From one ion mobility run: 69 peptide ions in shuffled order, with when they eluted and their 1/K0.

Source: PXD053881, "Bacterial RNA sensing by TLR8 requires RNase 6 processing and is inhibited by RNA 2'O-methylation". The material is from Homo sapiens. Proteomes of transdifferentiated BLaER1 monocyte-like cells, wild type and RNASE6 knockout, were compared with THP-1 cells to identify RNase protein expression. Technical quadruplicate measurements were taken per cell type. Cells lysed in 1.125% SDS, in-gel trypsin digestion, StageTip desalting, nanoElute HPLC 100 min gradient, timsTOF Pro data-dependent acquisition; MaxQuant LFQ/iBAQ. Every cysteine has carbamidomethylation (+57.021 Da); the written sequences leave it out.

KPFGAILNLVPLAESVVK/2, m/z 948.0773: 88.6 min, 1/K0 1.172
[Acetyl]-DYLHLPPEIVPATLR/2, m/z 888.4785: 85.0 min, 1/K0 1.120
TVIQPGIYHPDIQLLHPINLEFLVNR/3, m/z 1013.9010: 87.4 min, 1/K0 1.065
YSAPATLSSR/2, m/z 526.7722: 19.6 min, 1/K0 0.850
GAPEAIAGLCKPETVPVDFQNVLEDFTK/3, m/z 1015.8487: 89.0 min, 1/K0 1.053
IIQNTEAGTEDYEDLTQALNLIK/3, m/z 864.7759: 87.6 min, 1/K0 1.058
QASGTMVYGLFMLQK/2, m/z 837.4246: 81.6 min, 1/K0 1.088
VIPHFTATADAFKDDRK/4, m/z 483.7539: 36.8 min, 1/K0 0.754
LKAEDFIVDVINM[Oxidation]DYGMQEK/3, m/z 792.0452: 86.1 min, 1/K0 0.933
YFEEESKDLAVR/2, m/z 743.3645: 35.4 min, 1/K0 1.055
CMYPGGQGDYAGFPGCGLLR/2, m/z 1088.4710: 75.1 min, 1/K0 1.210
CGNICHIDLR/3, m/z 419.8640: 24.2 min, 1/K0 0.745
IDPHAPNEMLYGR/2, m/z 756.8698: 38.5 min, 1/K0 1.024
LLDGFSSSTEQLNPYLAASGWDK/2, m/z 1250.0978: 85.1 min, 1/K0 1.309
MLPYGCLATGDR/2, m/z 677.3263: 47.9 min, 1/K0 0.954
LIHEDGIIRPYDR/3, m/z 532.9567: 31.8 min, 1/K0 0.877
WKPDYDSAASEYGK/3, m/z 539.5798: 32.0 min, 1/K0 0.808
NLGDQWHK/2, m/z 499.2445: 13.1 min, 1/K0 0.805
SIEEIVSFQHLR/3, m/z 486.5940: 62.7 min, 1/K0 0.805
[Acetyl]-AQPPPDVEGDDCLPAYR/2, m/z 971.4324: 62.7 min, 1/K0 1.129
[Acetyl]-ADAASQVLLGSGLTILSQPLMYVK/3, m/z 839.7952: 95.4 min, 1/K0 1.103
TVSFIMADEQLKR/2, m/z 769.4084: 49.8 min, 1/K0 1.066
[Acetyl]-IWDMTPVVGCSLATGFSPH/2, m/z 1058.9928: 92.9 min, 1/K0 1.195
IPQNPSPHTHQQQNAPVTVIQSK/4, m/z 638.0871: 22.2 min, 1/K0 0.863
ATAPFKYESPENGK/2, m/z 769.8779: 20.7 min, 1/K0 1.034
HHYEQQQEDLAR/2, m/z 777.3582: 6.9 min, 1/K0 1.016
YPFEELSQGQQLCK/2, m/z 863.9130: 58.7 min, 1/K0 1.053
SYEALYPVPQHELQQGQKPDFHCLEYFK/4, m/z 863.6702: 70.4 min, 1/K0 1.023
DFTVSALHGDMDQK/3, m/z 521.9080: 46.5 min, 1/K0 0.803
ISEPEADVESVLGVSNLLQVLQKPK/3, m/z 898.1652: 90.6 min, 1/K0 1.154
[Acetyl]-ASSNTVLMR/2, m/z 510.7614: 37.0 min, 1/K0 0.863
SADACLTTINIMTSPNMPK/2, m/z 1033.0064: 72.5 min, 1/K0 1.190
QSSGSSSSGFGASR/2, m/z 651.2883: 7.3 min, 1/K0 0.923
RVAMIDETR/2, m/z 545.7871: 12.1 min, 1/K0 0.879
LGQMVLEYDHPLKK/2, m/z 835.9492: 40.2 min, 1/K0 1.112
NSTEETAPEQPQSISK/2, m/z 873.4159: 16.5 min, 1/K0 1.048
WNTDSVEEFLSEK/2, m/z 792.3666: 77.2 min, 1/K0 1.027
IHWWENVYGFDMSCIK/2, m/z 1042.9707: 82.4 min, 1/K0 1.216
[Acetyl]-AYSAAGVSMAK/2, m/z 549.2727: 8.8 min, 1/K0 0.871
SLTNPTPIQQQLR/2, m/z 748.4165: 42.0 min, 1/K0 1.002
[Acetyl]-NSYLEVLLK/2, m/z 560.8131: 85.5 min, 1/K0 0.869
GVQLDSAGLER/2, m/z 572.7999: 32.2 min, 1/K0 0.879
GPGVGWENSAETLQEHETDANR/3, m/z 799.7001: 46.9 min, 1/K0 0.961
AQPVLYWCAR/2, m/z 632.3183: 53.0 min, 1/K0 0.912
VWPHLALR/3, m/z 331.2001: 46.8 min, 1/K0 0.718
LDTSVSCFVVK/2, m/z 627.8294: 54.4 min, 1/K0 0.934
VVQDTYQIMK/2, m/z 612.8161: 33.1 min, 1/K0 0.934
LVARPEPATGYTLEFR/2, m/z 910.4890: 53.0 min, 1/K0 1.147
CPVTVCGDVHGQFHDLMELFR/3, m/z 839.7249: 82.0 min, 1/K0 1.027
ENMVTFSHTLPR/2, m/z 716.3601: 41.5 min, 1/K0 1.016
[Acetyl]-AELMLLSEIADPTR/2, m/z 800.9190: 95.3 min, 1/K0 1.087
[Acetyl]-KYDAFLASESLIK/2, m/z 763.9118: 73.1 min, 1/K0 1.038
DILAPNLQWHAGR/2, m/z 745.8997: 59.9 min, 1/K0 1.009
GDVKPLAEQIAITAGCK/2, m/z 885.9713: 53.5 min, 1/K0 1.096
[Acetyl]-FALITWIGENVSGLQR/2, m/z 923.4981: 95.4 min, 1/K0 1.190
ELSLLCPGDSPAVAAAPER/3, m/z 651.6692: 83.4 min, 1/K0 0.863
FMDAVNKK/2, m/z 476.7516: 9.1 min, 1/K0 0.832
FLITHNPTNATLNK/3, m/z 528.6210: 34.1 min, 1/K0 0.750
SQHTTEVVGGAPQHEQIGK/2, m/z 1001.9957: 12.0 min, 1/K0 1.193
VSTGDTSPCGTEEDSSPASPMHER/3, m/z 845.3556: 21.8 min, 1/K0 0.933
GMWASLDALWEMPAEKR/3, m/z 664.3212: 86.2 min, 1/K0 0.911
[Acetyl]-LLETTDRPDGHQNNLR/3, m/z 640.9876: 29.8 min, 1/K0 0.877
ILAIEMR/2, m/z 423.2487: 42.3 min, 1/K0 0.789
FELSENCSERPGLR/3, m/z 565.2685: 34.0 min, 1/K0 0.818
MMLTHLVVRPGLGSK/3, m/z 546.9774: 47.5 min, 1/K0 0.818
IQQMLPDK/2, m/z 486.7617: 21.2 min, 1/K0 0.810
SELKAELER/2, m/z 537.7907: 13.7 min, 1/K0 0.888
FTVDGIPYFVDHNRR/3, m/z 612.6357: 62.2 min, 1/K0 0.882
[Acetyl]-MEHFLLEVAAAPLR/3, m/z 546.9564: 92.2 min, 1/K0 0.844